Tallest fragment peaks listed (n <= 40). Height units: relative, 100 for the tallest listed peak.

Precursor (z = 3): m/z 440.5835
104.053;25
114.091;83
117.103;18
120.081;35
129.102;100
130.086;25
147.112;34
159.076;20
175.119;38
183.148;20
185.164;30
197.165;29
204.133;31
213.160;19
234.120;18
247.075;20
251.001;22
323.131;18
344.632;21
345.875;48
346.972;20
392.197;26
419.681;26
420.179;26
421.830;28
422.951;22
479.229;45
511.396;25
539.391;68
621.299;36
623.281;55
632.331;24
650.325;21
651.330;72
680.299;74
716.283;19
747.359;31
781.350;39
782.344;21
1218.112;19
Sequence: KVVIVTGGSSGMGK
Estimated confidence: 99%
Chemical formula: C56H102N16O18S | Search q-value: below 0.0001 | Protein's organism: Bacillus atrophaeus | Observed mass: 1318.729 Da
Peak labels: 104.053 = immonium M, 129.102 = y1-H2O, 130.086 = y1-NH3, 147.112 = y1, 204.133 = y2, 392.197 = y4, 479.229 = y5, 511.396 = a5, 539.391 = b5, 623.281 = y7, 680.299 = y8, 781.350 = y9

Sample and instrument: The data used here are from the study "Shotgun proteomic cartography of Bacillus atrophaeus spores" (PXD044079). Material from Bacillus atrophaeus ATCC 9372 was analysed. Sample details: strain: ATCC 9372; material: spores; extract: SDS-PAGE single band, trypsin digest. Enzyme used for proteolysis: trypsin. Instrument = Q Exactive HF.